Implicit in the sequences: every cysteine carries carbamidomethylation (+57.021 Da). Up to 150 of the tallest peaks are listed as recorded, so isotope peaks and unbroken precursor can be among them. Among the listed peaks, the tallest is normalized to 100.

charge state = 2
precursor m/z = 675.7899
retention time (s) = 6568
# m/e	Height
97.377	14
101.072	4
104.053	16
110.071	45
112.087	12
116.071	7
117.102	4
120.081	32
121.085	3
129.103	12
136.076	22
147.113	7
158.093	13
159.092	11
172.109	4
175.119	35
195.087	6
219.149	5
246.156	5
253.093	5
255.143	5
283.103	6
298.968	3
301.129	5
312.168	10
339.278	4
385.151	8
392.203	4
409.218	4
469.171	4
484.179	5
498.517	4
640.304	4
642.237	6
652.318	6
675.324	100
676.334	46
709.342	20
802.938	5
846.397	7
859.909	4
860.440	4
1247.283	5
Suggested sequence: [Gln->pyro-Glu]-QFMDHGGWYAR
Certainty: 99%
Modifications: cyclisation to pyroglutamate on the N-terminus
Chemical formula: C62H79N17O16S
Error: +3.0 ppm
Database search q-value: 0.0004
From protein: AAA+ ATPase domain-containing protein (CHLRE_02g107050v5, A0A2K3E2P7)
Organism: Chlamydomonas reinhardtii
Stretches of unproven order: Q1-D4, G7-W8
Labelled peaks: 101.072 [immonium Q] | 104.053 [immonium M] | 110.071 [immonium H] | 112.087 [immonium R-NH3] | 120.081 [immonium F] | 121.085 [immonium F isotope] | 136.076 [immonium Y] | 158.093 [y1-NH3] | 159.092 [immonium W] | 175.119 [y1] | 195.087 [int. HG] | 246.156 [y2] | 253.093 [int. DH] | 301.129 [int. GGW] | 409.218 [y3] | 642.237 [b5] | 652.318 [y5] | 709.342 [y6] | 846.397 [y7]

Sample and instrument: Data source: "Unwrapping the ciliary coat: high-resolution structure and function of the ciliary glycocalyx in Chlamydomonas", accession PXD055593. The sample under study is from Chlamydomonas reinhardtii. Recorded for this sample: strain: M32; genotype: wild type; material: isolated cilia. Proteins were proteolysed with trypsin. Recorded with HCD fragmentation (instrument: Q Exactive HF).